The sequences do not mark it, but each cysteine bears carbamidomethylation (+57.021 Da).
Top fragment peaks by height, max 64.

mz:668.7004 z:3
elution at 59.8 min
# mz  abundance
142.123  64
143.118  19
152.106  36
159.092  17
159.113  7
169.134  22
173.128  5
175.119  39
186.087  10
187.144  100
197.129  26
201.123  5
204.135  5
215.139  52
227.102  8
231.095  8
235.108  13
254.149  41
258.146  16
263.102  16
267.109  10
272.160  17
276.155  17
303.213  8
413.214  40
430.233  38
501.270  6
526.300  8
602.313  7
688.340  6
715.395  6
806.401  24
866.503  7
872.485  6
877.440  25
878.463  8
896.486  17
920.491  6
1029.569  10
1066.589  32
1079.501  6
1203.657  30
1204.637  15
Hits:
- LTGLTESVHGLELQIHEK: fairly confident, 90%
Mods: none
Elemental formula: C88H146N24O29
Theoretical neutral mass: 2003.0688 Da
Explained intensity: 49%
Bond coverage: 8 of 17
Matched peaks:
a2: 187.14
b2-H2O: 197.13
b2: 215.14
internal TE: 231.10
b3-H2O: 254.15
y2-H2O: 258.15
internal HE: 267.11
b3: 272.16
y2: 276.16
y3: 413.21
y4: 526.30
y7: 896.49
b9-H2O: 920.49
y9: 1066.59
y10: 1203.66
Looks chimeric with: ANVTKPVVGYVAGFTAPEGK (3+), giving b2 186.09, y2 204.14, y4 430.23, y5 501.27, y6 602.31, y8 806.40, y9 877.44, b10 1029.57

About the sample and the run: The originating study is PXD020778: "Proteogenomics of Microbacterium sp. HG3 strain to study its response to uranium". The sample derives from Microbacterium sp. The study examines the proteome of Microbacterium sp. HG3 exposed to 10 µM uranyl nitrate compared with unexposed control cultures. Samples were taken 30 min, 4 h and 24 h after exposure, and spectra were searched against a protein database derived from the strain's complete genome. Conditions of this sample: strain: HG3. Proteins were digested with trypsin. What were the spectra measured on? Q Exactive HF.